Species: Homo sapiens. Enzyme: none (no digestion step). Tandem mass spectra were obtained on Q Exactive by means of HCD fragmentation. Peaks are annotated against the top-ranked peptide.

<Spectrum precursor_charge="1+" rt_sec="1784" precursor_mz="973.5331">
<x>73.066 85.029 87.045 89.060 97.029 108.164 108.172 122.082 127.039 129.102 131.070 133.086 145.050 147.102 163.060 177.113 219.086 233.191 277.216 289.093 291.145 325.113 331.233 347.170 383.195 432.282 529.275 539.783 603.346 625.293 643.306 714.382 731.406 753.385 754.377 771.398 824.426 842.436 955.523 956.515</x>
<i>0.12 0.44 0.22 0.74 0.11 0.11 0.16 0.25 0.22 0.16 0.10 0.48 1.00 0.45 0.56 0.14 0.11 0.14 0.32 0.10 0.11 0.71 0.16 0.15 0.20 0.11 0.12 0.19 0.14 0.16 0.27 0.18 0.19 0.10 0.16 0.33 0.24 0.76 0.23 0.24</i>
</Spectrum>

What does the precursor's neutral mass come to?
The value is 972.526 Da, the product of (m/z − 1.00728) and 1.

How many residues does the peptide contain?
9 residues long.

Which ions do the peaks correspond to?
| m/z | ion |
|---|---|
| 331.233 | y3 +KAL |
| 432.282 | y4 +T |
| 603.346 | y6 +GN |
| 731.406 | y7 +Q |
| 643.306 | b6 |
| 771.398 | b7 +K |
| 842.436 | b8 +A |
| 714.382 | y7-NH3 |
| 625.293 | b6-H2O |
| 753.385 | b7-H2O |
| 754.377 | b7-NH3 |
| 824.426 | b8-H2O |
| 955.523 | prec-H2O |
| 956.515 | prec-NH3 |

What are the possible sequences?
IEQGNTKAL
Confidence: very strong

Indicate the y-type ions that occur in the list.
y3, y4, y6 and y7.

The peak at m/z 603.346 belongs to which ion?
Peak at m/z 603.346, assigned y6: the last 6 residues (GNTKAL), charge 1+.